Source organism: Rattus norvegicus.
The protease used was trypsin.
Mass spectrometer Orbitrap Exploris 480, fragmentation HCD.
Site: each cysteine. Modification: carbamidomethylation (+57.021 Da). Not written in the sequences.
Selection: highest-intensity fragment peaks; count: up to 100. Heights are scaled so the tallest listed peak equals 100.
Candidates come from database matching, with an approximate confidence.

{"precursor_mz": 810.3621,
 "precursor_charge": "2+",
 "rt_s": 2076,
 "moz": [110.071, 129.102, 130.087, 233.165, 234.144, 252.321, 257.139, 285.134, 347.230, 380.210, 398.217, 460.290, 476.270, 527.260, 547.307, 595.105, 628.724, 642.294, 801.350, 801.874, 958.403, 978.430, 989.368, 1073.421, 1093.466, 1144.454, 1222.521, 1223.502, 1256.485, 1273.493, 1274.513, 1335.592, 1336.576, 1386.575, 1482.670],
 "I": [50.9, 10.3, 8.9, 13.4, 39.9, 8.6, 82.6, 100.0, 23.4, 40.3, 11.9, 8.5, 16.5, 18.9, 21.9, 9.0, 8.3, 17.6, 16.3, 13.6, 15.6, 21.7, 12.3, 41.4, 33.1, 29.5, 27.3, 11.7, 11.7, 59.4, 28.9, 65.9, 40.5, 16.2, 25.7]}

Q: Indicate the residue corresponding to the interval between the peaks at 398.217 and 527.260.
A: The difference is 129.043, which corresponds to glutamate (E), residue mass 129.043.

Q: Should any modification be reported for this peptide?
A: Modifications to report: none.

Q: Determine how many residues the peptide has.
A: A total of 14 residues.

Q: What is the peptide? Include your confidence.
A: {"HFLEDNSDDAELSK": "99%"}

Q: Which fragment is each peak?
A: {"Imm-H": 110.071, "y1-H2O": 129.102, "y1-NH3": 130.087, "y2": 234.144, "a2": 257.139, "b2": 285.134, "y3": 347.230, "b3-H2O": 380.210, "b3": 398.217, "y4": 476.270, "b4": 527.260, "y5": 547.307, "b5": 642.294, "precursor-H2O²⁺": 801.350, "b8": 958.403, "y9": 978.430, "b9": 1073.421, "y10": 1093.466, "b10": 1144.454, "y11": 1222.521, "b11-NH3": 1256.485, "b11": 1273.493, "y12": 1335.592, "b12": 1386.575, "y13": 1482.670}

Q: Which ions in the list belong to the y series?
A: y2, y3, y4, y5, y9, y10, y11, y12 and y13.